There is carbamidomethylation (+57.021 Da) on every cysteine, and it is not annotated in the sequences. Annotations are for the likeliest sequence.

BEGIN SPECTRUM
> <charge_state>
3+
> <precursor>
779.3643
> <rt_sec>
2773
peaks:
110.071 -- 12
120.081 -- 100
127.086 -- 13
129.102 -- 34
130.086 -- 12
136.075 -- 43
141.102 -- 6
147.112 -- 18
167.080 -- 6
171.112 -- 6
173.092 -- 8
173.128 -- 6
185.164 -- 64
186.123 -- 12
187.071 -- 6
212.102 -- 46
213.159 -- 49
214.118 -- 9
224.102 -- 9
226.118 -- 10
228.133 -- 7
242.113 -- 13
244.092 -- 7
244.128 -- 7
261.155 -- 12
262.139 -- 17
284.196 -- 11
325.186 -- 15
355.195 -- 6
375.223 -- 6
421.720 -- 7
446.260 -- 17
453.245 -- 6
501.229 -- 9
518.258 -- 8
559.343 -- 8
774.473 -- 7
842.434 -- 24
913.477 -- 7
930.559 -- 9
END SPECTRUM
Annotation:
120.081 immonium F
129.102 y1-H2O+
130.086 y1-NH3+
136.075 immonium Y
147.112 y1+
244.092 EGG internal
244.128 y2-NH3+
261.155 y2+
325.186 PNI internal
421.720 y7++
453.245 PNIQ internal
501.229 y4-NH3+
518.258 y4+
842.434 y7+
913.477 y8+
Putative peptide: YGQDAINVGDEGGFAPNIQENK [toss-up, 60%]
Neutral mass: 2335.071 Da

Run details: enzyme=trypsin. Precursor fragmentation: HCD.